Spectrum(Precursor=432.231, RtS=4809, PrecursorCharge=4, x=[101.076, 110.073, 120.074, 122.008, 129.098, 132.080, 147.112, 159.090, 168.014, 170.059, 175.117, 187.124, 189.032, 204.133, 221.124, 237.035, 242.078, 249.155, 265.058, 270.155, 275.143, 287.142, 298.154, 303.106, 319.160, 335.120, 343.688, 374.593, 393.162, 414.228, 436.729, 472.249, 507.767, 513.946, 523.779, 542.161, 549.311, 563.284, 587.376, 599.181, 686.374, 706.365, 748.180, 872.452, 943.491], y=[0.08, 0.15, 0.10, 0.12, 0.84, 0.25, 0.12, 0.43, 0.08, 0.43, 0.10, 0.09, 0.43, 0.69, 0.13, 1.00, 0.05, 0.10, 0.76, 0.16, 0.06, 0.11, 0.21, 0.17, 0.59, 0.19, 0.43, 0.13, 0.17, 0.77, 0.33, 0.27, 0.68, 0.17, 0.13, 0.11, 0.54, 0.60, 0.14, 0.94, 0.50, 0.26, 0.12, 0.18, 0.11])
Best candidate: WKPTAQAAWHNIFR
ID confidence: 99%
Chemical formula: C82H116N24O18
Calculated monoisotopic mass: 1724.8899 Da
Bonds covered: 8 of 13
Observed mass: 1724.895 Da
Residues whose order the peaks leave open: P3-Q6, N11-F13
Assignments:
H immonium: 110.073
W immonium: 159.090
y1: 175.117
b2-NH3: 298.154
y5²⁺: 343.688
y6²⁺: 436.729
y7²⁺: 472.249
y8²⁺: 507.767
y13³⁺: 513.946
y4: 549.311
y9-NH3²⁺: 563.284
y5: 686.374
y12²⁺: 706.365
y6: 872.452
y7: 943.491

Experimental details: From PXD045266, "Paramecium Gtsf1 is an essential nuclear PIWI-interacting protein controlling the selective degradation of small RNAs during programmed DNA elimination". The biological material was derived from Paramecium triaurelia. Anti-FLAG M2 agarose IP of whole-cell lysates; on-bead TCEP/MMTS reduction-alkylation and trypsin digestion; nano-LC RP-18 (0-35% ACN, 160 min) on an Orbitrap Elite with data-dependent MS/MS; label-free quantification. Conditions of this sample: strain: 51; material: whole cells; time: about 1.5 h before onset of autogamy; extract: anti-FLAG immunoprecipitation. Digestion enzyme: trypsin. The spectra were recorded on LTQ Orbitrap Elite.